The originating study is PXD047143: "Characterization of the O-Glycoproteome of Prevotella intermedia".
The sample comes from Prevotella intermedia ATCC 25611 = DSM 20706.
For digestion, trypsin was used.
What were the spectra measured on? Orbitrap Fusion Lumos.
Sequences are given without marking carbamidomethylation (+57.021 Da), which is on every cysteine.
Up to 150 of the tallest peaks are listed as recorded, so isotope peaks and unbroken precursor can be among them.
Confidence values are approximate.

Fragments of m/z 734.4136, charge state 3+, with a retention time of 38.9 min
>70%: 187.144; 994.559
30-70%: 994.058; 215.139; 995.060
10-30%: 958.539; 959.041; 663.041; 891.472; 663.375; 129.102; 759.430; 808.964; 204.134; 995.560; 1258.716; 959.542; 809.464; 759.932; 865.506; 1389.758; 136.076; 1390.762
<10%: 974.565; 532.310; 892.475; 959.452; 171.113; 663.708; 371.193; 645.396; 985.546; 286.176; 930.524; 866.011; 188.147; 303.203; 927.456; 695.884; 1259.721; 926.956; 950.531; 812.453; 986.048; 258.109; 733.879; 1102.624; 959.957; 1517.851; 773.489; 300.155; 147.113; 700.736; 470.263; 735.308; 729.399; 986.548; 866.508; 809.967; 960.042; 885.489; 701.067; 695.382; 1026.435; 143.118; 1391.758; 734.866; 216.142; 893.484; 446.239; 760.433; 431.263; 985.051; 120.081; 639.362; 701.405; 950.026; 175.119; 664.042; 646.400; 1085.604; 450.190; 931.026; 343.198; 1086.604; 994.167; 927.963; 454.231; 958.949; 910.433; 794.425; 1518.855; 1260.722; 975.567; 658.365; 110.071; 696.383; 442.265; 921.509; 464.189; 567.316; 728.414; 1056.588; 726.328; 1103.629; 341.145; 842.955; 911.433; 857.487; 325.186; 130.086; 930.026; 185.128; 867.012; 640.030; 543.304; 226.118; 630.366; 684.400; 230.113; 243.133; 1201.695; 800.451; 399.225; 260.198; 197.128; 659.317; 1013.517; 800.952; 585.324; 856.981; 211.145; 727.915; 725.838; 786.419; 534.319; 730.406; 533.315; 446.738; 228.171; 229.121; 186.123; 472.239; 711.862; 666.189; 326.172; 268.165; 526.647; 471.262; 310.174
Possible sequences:
* TLAGELVKMGVQSNKITQVGK | confident, 99%
Bonds covered: 19 of 20; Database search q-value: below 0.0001; Stretches of unproven order: S13-N14
Matched peaks: 129.102 y1-H2O+, 130.086 y1-NH3+, 147.113 y1+, 185.128 internal-LA, 186.123 y2-H2O+, 187.144 a2+, 188.147 a2+ isotope, 197.128 b2-H2O+, 204.134 y2+, 215.139 b2+, 216.142 b2+ isotope, 228.171 internal-VK, 230.113 internal-TQ, 243.133 internal-EL, 258.109 internal-AGE, 268.165 b3-H2O+, 286.176 b3+, 300.155 internal-GEL, 303.203 y3+, 325.186 b4-H2O+, 343.198 b4+, 371.193 internal-LAGE, 399.225 internal-GELV, 431.263 y4+, 442.265 internal-ITQV, 454.231 b5-H2O+, 472.239 b5+, 532.310 y5+, 533.315 y5+ isotope, 543.304 y10-NH3++, 567.316 b6-H2O+, 585.324 b6+, 639.362 y18+++, 645.396 y6+, 646.400 y6+ isotope, 663.041 y19+++, 663.375 y19+++ isotope, 663.708 y19+++ 2nd isotope, 664.042 y19+++ 3rd isotope, 684.400 b7+, 695.382 y13++, 695.884 y13++ isotope, 696.383 y13++ 2nd isotope, 700.736 y20+++, 701.067 y20+++ isotope, 701.405 y20+++ 2nd isotope, 728.414 p-H2O+++, 759.430 y14++, 759.932 y14++ isotope, 760.433 y14++ 2nd isotope, 773.489 y7+, 800.451 y15-NH3++, 800.952 y15-NH3++ isotope, 808.964 y15++, 809.464 y15++ isotope, 809.967 y15++ 2nd isotope, 865.506 y16++, 866.011 y16++ isotope, 866.508 y16++ 2nd isotope, 867.012 y16++ 3rd isotope, 921.509 y17-NH3++, 930.026 y17++, 950.026 b18++, 950.531 b18++ isotope, 958.539 y18++, 959.041 y18++ isotope, 959.542 y18++ 2nd isotope, 960.042 y18++ 3rd isotope, 974.565 y9+, 975.567 y9+ isotope, 985.051 y19-H2O++, 985.546 y19-NH3++, 986.048 y19-NH3++ isotope, 986.548 y19-NH3++ 2nd isotope, 994.058 y19++, 994.559 y19++ isotope, 995.060 y19++ 2nd isotope, 995.560 y19++ 3rd isotope, 1085.604 y10-NH3+, 1086.604 y10-NH3+ isotope, 1102.624 y10+, 1103.629 y10+ isotope, 1201.695 y11+, 1258.716 y12+, 1259.721 y12+ isotope, 1260.722 y12+ 2nd isotope, 1389.758 y13+, 1390.762 y13+ isotope, 1391.758 y13+ 2nd isotope, 1517.851 y14+, 1518.855 y14+ isotope